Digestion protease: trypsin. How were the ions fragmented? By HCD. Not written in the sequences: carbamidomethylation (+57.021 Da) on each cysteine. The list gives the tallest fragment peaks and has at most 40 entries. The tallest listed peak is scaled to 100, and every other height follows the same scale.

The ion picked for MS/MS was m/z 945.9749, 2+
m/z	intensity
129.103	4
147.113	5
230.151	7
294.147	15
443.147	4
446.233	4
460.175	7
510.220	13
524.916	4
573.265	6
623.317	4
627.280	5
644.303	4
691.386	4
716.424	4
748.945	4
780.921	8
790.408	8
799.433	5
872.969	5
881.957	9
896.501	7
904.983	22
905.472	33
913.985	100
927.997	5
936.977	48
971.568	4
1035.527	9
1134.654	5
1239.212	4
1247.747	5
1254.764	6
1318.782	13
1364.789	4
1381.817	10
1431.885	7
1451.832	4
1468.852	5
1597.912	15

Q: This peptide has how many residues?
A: Peptide length = 16 residues.

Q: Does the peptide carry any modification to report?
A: Yes. To report: oxidation on M15.

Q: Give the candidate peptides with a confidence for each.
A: QSDELALVRQQLSEM[+15.9949]K
Match confidence: highly likely, 90%

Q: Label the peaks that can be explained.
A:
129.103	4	y1-H2O
147.113	5	y1
230.151	7	y2-CH4SO
294.147	15	y2
443.147	4	b4-NH3
446.233	4	?
460.175	7	b4
510.220	13	y4
524.916	4	?
573.265	6	?
623.317	4	y5
627.280	5	?
644.303	4	?
691.386	4	b12²⁺
716.424	4	?
748.945	4	?
780.921	8	y13²⁺
790.408	8	b14-H2O²⁺
799.433	5	?
872.969	5	?
881.957	9	y15²⁺
896.501	7	?
904.983	22	?
905.472	33	?
913.985	100	prec-CH4SO²⁺
927.997	5	?
936.977	48	prec-H2O²⁺
971.568	4	?
1035.527	9	y8
1134.654	5	?
1239.212	4	?
1247.747	5	?
1254.764	6	?
1318.782	13	?
1364.789	4	?
1381.817	10	?
1431.885	7	?
1451.832	4	?
1468.852	5	?
1597.912	15	?